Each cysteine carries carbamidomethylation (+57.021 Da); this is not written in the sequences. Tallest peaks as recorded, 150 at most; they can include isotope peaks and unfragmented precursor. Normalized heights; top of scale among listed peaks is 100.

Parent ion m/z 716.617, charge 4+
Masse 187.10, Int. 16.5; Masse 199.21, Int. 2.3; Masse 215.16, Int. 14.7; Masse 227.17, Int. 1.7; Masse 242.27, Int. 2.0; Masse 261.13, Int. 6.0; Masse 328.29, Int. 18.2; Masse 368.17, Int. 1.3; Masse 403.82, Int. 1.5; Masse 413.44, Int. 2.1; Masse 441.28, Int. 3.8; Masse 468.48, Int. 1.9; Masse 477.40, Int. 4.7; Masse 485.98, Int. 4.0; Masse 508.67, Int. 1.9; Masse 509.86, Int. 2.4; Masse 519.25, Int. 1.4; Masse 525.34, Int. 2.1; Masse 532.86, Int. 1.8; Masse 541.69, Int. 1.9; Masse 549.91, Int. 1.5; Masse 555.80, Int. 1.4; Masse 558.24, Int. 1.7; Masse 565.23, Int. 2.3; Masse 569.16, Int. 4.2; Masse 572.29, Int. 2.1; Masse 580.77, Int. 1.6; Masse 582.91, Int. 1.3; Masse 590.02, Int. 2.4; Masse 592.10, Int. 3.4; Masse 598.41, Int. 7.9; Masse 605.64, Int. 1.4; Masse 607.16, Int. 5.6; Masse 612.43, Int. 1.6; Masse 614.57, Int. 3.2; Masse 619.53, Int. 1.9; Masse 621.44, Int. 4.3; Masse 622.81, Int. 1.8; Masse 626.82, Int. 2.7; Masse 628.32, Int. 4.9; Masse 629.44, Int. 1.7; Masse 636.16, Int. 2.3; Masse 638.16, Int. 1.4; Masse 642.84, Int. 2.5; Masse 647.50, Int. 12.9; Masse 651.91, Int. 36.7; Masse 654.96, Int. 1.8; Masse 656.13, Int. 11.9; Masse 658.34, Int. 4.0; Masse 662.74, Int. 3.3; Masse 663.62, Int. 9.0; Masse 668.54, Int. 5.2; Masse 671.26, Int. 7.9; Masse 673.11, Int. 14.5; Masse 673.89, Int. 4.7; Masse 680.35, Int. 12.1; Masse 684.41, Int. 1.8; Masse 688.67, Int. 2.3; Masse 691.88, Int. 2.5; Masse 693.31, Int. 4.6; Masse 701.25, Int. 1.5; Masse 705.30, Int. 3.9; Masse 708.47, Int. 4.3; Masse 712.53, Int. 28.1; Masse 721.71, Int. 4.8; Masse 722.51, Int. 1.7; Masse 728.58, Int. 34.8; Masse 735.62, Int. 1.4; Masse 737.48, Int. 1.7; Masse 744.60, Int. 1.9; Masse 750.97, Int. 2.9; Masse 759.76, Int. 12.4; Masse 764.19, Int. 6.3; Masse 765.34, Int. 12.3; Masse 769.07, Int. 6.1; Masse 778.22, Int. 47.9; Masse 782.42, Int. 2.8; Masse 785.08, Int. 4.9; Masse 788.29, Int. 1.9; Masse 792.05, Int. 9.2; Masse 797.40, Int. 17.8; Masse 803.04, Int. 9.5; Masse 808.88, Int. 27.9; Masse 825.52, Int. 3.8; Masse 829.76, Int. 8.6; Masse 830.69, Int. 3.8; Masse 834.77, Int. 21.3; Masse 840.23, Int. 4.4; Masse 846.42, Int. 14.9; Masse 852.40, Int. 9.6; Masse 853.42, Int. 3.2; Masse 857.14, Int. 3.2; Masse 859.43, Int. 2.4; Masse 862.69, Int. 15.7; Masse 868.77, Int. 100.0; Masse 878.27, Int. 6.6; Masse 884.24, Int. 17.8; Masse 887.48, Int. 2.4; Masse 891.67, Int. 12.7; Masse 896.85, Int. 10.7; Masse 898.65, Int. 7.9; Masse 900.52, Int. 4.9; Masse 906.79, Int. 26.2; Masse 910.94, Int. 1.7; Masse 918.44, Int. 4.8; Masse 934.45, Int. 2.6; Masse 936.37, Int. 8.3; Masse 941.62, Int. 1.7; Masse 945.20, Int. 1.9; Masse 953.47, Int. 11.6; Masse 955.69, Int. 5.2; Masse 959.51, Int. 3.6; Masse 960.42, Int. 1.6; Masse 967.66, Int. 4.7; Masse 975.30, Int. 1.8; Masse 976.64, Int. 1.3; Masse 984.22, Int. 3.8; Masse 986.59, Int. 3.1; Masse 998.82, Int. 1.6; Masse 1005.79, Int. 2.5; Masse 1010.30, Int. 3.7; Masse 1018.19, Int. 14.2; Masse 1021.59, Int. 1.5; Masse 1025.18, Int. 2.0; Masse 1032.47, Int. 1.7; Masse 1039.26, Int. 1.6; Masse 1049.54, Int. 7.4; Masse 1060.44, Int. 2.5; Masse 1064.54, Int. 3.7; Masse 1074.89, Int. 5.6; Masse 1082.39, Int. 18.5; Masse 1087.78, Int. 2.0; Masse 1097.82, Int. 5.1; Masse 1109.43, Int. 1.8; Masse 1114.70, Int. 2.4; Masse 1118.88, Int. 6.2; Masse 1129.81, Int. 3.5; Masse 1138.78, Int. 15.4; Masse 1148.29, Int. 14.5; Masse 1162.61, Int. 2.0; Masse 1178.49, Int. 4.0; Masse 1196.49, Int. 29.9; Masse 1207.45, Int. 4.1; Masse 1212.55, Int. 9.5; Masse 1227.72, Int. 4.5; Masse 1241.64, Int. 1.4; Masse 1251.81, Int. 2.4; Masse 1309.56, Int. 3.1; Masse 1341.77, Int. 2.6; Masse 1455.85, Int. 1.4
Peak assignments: 261.13 y2, 628.32 y5, 765.34 y6, 852.40 y7, 953.47 y8, 1082.39 y9, 1196.49 y10, 1309.56 y11, 797.40 y14^2, 1148.29 y20^2, 1212.55 y21^2, 215.16 b2, 328.29 b3, 441.28 b4, 898.65 b8, 1455.85 b13, 728.58 b13^2, 778.22 b14^2, 834.77 b15^2, 891.67 b16^2, 792.05 b21^3, 868.77 b23^3, 936.37 y8-NH3, 1138.78 b10-NH3, 187.10 a2, 656.13 y17^3 or b12-NH3^2, 629.44 y5 M+1, 853.42 y7 M+1
Top candidate: TLLIKTVETRDGQVINETSHHDDLE
Posterior probability: 99%
Molecular formula: C121H199N35O45; Intensity explained: 44%; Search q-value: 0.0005; Taxon: Pogona vitticeps; Neutral mass: 2862.439 Da

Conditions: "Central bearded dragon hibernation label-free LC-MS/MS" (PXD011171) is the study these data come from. Taxonomy: Pogona vitticeps. The study profiles transcriptome and proteome changes across the hibernation season in a reptile, the central bearded dragon. Brain, heart and skeletal muscle were taken from three male animals per time point; proteomics compared late hibernation with 2 months post-arousal using label-free quantification. Enzyme: trypsin. Spectra from Orbitrap Fusion Lumos. Fragment masses are of low resolution, good to about 0.5 m/z.